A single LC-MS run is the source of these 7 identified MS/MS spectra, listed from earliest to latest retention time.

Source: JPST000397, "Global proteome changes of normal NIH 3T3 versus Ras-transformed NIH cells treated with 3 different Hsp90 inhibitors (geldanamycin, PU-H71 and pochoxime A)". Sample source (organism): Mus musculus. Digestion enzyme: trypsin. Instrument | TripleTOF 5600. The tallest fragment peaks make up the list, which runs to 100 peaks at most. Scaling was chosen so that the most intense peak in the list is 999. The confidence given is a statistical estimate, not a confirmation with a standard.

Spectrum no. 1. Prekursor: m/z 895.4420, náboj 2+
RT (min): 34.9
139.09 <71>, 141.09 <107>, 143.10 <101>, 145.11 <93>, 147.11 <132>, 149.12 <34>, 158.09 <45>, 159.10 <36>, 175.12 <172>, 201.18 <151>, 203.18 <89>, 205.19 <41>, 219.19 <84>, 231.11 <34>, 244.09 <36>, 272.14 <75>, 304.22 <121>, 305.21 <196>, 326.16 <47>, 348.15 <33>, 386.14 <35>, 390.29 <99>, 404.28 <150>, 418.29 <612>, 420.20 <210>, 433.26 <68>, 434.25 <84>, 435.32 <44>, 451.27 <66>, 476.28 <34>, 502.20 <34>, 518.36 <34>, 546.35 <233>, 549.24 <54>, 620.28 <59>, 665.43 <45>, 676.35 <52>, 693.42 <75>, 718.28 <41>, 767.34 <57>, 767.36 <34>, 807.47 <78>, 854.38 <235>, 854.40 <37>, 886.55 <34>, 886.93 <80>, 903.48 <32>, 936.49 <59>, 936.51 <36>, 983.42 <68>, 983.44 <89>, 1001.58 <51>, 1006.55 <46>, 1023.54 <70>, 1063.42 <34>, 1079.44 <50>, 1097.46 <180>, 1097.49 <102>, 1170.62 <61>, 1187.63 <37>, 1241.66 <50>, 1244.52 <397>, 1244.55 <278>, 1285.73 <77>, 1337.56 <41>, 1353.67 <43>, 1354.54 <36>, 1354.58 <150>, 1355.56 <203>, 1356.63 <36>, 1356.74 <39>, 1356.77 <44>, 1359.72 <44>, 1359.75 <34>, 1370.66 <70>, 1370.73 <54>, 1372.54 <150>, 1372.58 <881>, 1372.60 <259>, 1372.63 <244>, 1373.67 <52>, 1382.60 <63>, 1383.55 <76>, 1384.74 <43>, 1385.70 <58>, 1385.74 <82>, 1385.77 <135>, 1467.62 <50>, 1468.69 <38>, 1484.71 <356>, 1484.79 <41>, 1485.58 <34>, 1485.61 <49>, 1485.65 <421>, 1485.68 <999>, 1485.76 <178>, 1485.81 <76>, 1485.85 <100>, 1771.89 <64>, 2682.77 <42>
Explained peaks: y1 +R (175.12) | y3 +MN (420.20) | y4 +E (549.24) | y5 +A (620.28) | y6 +F (767.36) | y7 +S (854.38) | y8 +E (983.42) | y9 +N (1097.46) | y10 +F (1244.55) | y11 +Q (1372.60) | b1 +[iTRAQ8plex]-I (418.29) | b2 +Q (546.35) | b3 +F (693.42) | b4 +N (807.47) | b5 +E (936.51) | b6 +S (1023.54) | b7 +F (1170.62) | b8 +A (1241.66) | b9 +E (1370.66) | y1-NH3 (158.09) | y2-NH3 (272.14) | y9-H2O (1079.44) | y11-H2O (1354.58) | y11-NH3 (1355.56) | b9-NH3 (1353.67) | b10-NH3 (1484.71) | a2 (518.36) | a3 (665.43) | precursor-NH3²⁺ (886.93) | int. FAE (348.15)
Candidate: [iTRAQ8plex]-IQFNESFAEMNR
Match confidence: firm
PTMs: an iTRAQ 8-plex tag on the N-terminus
Matched intensity: 35%
Order not shown by the fragments: M10-N11

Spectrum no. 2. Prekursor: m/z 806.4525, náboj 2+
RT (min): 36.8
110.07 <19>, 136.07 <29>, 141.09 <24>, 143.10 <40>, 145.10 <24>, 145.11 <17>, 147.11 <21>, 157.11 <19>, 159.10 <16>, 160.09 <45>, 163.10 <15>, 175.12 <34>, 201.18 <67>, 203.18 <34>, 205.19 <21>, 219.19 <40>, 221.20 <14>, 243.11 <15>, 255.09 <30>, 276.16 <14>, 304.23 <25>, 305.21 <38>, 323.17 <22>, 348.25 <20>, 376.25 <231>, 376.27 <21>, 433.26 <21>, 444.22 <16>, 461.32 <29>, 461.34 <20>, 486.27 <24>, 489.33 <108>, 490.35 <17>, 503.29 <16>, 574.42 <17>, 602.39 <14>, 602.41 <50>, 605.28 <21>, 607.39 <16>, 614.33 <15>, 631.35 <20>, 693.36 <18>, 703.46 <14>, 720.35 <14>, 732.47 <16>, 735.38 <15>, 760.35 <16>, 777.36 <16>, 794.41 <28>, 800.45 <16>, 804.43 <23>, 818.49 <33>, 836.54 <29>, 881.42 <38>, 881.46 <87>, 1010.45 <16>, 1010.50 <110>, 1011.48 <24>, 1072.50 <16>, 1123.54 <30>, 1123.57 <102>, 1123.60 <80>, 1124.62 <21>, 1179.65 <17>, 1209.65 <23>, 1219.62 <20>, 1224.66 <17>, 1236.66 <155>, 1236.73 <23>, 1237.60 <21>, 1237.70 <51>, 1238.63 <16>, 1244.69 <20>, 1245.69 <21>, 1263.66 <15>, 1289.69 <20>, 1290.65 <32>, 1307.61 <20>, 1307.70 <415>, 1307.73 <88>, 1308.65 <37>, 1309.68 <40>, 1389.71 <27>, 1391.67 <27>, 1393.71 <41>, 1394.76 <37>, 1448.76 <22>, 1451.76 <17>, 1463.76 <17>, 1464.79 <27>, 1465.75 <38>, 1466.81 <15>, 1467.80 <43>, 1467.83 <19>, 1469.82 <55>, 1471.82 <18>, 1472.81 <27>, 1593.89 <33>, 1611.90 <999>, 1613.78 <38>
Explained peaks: y1 +R (175.12) | y4 +NLT (503.29) | y5 +Q (631.35) | y6 +Y (794.41) | y7 +S (881.46) | y8 +E (1010.50) | y9 +I (1123.57) | y10 +L (1236.66) | b1 +[iTRAQ8plex]-A (376.25) | b2 +L (489.33) | b3 +I (602.41) | b5 +ES (818.49) | y1-H2O (157.11) | y4-NH3 (486.27) | y5-NH3 (614.33) | y10-NH3 (1219.62) | a1 (348.25) | a2 (461.34) | a3 (574.42) | precursor (1611.90) | immonium Y (136.07)
Candidate: [iTRAQ8plex]-ALIESYQNLTR
Match confidence: firm
PTMs: an iTRAQ 8-plex tag on the N-terminus
Matched intensity: 46%
Order not shown by the fragments: N8-T10

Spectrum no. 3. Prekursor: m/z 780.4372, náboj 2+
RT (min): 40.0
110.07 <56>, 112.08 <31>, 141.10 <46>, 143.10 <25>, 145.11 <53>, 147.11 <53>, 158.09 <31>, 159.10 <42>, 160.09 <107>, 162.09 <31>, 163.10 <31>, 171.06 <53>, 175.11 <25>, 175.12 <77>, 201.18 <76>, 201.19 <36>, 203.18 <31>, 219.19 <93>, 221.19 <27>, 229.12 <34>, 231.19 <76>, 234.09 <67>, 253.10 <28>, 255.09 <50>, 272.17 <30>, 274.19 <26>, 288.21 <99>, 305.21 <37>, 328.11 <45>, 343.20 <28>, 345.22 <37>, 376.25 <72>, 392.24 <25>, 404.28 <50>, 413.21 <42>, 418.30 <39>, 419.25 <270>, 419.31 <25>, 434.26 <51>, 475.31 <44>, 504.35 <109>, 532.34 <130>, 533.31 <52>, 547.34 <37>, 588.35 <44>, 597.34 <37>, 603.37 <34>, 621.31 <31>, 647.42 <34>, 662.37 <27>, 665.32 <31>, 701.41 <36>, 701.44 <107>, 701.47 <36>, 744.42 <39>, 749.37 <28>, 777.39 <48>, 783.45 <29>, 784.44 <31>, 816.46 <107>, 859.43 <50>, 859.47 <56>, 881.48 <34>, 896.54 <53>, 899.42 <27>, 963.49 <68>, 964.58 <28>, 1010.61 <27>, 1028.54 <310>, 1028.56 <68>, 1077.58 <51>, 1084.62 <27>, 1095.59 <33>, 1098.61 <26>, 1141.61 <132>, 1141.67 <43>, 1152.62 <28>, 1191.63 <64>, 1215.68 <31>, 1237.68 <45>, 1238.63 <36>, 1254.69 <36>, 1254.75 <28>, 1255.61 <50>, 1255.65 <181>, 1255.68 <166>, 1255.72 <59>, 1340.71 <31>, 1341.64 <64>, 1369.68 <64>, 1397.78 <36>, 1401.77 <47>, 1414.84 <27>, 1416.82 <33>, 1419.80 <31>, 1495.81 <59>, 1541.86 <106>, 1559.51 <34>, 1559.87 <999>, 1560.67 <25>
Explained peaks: y1 +R (175.12) | y3 +LG (345.22) | y6 +TAA (588.35) | y7 +I (701.44) | y8 +D (816.46) | y10 +PD (1028.54) | y11 +L (1141.61) | b1 +[iTRAQ8plex]-N (419.25) | b2 +L (532.34) | b4 +PD (744.42) | b5 +D (859.43) | y1-NH3 (158.09) | a2 (504.35) | precursor (1559.87) | whole tag (305.21)
Candidate: [iTRAQ8plex]-NLPDDITAALGR
Match confidence: firm
PTMs: an iTRAQ 8-plex tag on the N-terminus
Matched intensity: 39%
Order not shown by the fragments: P3-D4, T7-A9, L10-G11

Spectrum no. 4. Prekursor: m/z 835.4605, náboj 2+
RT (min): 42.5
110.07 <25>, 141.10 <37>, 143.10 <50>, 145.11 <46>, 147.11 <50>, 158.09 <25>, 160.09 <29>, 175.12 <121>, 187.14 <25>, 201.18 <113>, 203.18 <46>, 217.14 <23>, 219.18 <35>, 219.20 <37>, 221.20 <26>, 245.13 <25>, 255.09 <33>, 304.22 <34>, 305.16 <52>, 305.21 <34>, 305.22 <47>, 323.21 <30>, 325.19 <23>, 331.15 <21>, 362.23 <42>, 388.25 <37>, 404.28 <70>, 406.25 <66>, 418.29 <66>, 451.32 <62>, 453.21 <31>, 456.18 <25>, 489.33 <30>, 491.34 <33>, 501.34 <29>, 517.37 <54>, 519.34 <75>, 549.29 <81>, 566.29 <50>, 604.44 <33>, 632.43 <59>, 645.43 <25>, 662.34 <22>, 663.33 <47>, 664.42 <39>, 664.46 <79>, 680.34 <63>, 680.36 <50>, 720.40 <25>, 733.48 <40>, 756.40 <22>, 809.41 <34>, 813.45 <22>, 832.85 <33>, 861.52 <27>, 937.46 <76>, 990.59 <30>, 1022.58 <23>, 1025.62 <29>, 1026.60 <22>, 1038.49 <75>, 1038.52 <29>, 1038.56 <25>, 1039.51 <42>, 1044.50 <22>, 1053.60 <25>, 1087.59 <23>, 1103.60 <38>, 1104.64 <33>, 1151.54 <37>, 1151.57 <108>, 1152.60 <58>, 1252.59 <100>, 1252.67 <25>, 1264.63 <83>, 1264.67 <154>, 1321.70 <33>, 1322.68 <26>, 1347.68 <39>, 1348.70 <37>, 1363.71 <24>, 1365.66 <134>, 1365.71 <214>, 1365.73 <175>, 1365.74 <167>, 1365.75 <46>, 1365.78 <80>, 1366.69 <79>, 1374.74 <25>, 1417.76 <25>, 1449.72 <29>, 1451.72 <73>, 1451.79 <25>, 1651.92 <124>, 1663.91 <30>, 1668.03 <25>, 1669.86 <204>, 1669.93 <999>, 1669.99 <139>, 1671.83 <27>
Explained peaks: y1 +R (175.12) | y5 (680.34) | y6 +E (809.41) | y7 +Q (937.46) | y8 +T (1038.49) | y9 +L (1151.57) | y10 +L (1264.67) | b1 +[iTRAQ8plex]-T (406.25) | b2 +L (519.34) | b3 +L (632.43) | b4 +T (733.48) | b5 +Q (861.52) | b6 +E (990.59) | b7 +N (1104.64) | y1-NH3 (158.09) | y2-NH3 (305.16) | y4-NH3 (549.29) | y5-NH3 (663.33) | b2-H2O (501.34) | b7-NH3 (1087.59) | a2 (491.34) | a3 (604.44) | precursor (1669.93)
Candidate: [iTRAQ8plex]-TLLTQENPFFR
Match confidence: firm
PTMs: an iTRAQ 8-plex tag on the N-terminus
Matched intensity: 37%
Order not shown by the fragments: P8-F10

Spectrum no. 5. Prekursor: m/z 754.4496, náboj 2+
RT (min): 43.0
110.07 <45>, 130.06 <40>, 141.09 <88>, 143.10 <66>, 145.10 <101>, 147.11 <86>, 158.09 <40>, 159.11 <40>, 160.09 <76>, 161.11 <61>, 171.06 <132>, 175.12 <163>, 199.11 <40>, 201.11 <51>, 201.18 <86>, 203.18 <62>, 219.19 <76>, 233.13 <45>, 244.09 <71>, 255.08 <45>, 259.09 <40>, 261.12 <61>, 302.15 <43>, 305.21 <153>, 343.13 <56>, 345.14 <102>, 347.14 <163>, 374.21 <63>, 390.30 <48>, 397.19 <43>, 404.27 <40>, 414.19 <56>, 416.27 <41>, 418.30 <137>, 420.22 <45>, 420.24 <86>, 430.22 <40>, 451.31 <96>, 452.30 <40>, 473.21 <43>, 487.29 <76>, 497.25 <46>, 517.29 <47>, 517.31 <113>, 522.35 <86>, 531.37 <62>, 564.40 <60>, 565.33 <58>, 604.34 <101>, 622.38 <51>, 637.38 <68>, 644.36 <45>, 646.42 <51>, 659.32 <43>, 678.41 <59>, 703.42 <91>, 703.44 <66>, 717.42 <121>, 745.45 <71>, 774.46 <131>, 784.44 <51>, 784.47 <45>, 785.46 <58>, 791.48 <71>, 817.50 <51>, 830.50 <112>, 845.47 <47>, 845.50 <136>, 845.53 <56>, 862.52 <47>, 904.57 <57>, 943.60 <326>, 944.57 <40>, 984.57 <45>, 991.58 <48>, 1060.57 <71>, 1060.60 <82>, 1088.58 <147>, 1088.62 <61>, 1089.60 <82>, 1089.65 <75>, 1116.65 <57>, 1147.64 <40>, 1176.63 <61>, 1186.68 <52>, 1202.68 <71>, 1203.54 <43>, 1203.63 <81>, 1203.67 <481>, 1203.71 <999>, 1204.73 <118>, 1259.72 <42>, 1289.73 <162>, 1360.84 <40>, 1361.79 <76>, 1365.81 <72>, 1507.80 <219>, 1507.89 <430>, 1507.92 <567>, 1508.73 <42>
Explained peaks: y1 +R (175.12) | y4 +TQI (517.31) | y5 +S (604.34) | y6 +I (717.42) | y7 +L (830.50) | y8 +L (943.60) | b2 +[iTRAQ8plex]-PY (565.33) | b3 +L (678.41) | b4 +L (791.48) | b5 +I (904.57) | y1-NH3 (158.09) | y9-NH3 (1089.65) | b8-NH3 (1203.71) | precursor-H2O²⁺ (745.45) | precursor (1507.92) | whole tag (305.21)
Candidate: [iTRAQ8plex]-PYLLISTQIR
Match confidence: good
PTMs: an iTRAQ 8-plex tag on the N-terminus
Matched intensity: 32%
Order not shown by the fragments: P1-Y2, T7-I9

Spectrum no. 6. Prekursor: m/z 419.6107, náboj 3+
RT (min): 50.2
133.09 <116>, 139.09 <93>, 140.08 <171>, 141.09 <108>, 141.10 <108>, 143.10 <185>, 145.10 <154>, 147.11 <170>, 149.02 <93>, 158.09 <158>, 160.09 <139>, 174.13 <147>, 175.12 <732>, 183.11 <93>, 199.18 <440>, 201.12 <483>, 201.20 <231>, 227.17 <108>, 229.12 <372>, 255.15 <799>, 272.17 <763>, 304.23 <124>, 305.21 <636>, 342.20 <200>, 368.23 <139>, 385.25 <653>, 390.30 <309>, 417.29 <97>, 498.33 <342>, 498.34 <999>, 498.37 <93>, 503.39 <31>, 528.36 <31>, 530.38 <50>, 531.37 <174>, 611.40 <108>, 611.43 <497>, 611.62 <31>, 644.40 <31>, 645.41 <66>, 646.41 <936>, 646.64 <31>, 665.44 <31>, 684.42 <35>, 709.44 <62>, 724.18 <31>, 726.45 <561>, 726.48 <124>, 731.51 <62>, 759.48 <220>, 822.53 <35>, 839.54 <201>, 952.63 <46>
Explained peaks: y1 +R (175.12) | y2 +P (272.17) | y3 +I (385.25) | y4 +I (498.34) | y5 +L (611.43) | y6 +D (726.45) | y7 +I (839.54) | b2 +[iTRAQ8plex]-II (531.37) | b3 +D (646.41) | b4 +L (759.48) | y1-NH3 (158.09) | y2-NH3 (255.15) | y3-NH3 (368.23) | y6-NH3 (709.44) | a1 (390.30) | a2 (503.39) | int. LI-CO (199.18) | int. ID-CO (201.12) | int. LI (227.17) | int. ID (229.12)
Candidate: [iTRAQ8plex]-IIDLIIPR
Match confidence: firm
PTMs: an iTRAQ 8-plex tag on the N-terminus
Matched intensity: 68%
Order not shown by the fragments: none

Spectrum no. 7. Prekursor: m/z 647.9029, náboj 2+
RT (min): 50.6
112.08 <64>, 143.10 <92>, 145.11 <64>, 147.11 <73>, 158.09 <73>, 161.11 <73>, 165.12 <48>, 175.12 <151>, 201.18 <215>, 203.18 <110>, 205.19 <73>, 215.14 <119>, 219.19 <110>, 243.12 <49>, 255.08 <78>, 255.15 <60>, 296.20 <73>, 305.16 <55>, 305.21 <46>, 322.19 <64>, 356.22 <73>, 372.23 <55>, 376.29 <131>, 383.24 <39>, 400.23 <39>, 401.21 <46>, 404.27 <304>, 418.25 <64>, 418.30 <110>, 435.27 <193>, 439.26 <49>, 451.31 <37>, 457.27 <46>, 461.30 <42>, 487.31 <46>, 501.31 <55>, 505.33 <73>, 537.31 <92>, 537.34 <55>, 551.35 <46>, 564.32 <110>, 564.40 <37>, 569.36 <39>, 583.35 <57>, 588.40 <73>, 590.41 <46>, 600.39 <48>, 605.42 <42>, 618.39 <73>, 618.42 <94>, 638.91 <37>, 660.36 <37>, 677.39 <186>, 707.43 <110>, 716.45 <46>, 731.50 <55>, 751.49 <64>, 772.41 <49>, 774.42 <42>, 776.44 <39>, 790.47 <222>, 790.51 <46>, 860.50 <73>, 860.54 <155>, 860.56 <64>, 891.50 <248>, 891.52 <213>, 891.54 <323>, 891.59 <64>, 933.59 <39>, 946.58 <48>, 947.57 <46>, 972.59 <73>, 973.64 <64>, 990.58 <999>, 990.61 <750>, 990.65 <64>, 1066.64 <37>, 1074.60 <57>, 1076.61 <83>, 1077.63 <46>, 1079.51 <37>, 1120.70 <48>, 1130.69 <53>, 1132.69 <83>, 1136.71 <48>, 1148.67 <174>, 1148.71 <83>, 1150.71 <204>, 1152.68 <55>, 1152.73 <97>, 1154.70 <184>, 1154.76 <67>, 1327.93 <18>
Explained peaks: y1 +R (175.12) | y2 +F (322.19) | y3 +L (435.27) | y4 +E (564.32) | y5 +L (677.39) | y6 +I (790.47) | y7 +T (891.52) | b1 +[iTRAQ8plex]-V (404.27) | b2 +T (505.33) | b3 +I (618.42) | b4 +L (731.50) | b5 +E (860.54) | b6 +L (973.64) | b7 +F (1120.70) | y1-NH3 (158.09) | y2-NH3 (305.16) | y3-NH3 (418.25) | y5-NH3 (660.36) | b2-H2O (487.31) | a1 (376.29) | a3 (590.41) | precursor-H2O²⁺ (638.91) | int. ILE (356.22) | whole tag (305.21)
Candidate: [iTRAQ8plex]-VTILELFR
Match confidence: firm
PTMs: an iTRAQ 8-plex tag on the N-terminus
Matched intensity: 27%
Order not shown by the fragments: none